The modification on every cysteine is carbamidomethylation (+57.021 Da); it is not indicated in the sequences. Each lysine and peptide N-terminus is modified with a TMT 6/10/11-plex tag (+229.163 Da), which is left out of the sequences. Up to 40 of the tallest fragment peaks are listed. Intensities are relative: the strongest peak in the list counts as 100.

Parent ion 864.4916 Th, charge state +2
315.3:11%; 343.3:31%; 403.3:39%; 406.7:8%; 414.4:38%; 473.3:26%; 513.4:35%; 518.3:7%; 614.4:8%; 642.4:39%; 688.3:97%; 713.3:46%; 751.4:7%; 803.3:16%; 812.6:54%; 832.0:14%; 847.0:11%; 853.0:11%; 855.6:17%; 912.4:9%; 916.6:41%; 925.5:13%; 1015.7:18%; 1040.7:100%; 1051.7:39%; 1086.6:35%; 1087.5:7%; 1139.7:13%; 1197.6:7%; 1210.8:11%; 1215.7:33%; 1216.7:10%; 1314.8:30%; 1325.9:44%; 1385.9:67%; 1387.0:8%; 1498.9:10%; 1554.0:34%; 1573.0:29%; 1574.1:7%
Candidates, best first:
  IAVEAVLDVADLDR [99%]
PTMs: only the fixed ones
Theoretical neutral mass: 1726.9668 Da
Mass error: +1.1 ppm
Explained intensity: 84%
Stretches of unproven order: L12-D13
Assigned peaks:
* 315.3 = a1
* 343.3 = b1
* 403.3 = y3
* 414.4 = b2
* 513.4 = b3
* 518.3 = y4
* 614.4 = a4
* 642.4 = b4
* 688.3 = y6
* 713.3 = b5
* 803.3 = y7
* 812.6 = b6
* 855.6 = parent-H2O(2+)
* 916.6 = y8
* 925.5 = b7
* 1015.7 = y9
* 1040.7 = b8
* 1086.6 = y10
* 1087.5 = y10 M+1
* 1139.7 = b9
* 1197.6 = y11-H2O
* 1210.8 = b10
* 1215.7 = y11
* 1216.7 = y11 M+1
* 1314.8 = y12
* 1325.9 = b11
* 1385.9 = y13
* 1387.0 = y13 M+1
* 1554.0 = b13

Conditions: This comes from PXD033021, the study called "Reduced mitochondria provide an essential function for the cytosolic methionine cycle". The biological material was derived from Paratrimastix pyriformis. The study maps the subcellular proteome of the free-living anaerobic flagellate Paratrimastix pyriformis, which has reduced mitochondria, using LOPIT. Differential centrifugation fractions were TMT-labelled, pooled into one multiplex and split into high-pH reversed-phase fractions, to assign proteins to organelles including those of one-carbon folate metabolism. The sample: material: cells; tmt channels: differential centrifugation subcellular fractions (LOPIT). Enzymatic digestion was performed using trypsin. These are CID spectra acquired on Orbitrap Fusion. Fragments were measured at unit resolution, so match them within 0.5 m/z.